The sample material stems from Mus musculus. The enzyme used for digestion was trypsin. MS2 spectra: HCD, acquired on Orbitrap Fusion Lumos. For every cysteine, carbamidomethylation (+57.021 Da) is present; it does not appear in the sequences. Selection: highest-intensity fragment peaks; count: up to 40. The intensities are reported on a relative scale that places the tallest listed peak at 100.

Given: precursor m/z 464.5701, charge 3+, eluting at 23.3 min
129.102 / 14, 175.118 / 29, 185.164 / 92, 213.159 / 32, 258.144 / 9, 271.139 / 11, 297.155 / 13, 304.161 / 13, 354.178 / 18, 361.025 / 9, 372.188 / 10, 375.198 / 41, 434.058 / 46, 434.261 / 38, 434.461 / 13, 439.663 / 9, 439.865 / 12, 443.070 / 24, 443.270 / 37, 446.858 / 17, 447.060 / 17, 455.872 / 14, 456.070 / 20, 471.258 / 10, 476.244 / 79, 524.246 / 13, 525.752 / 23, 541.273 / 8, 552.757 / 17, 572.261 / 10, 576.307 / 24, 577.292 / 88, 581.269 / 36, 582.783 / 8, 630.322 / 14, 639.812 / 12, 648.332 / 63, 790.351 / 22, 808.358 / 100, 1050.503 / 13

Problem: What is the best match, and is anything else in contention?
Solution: {"IVEK[+114.0429]CATTAER": 0.99}

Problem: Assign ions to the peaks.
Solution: y1 = 175.118, a2 = 185.164, b2 = 213.159, y2 = 304.161, int. EK[+114.0429]-H2O = 354.178, int. EK[+114.0429] = 372.188, y3 = 375.198, int. VEK[+114.0429] = 471.258, y4 = 476.244, y8++ = 525.752, y5 = 577.292, y9-H2O++ = 581.269, y6-H2O = 630.322, y10++ = 639.812, y6 = 648.332, y7-H2O = 790.351, y7 = 808.358, y8 = 1050.503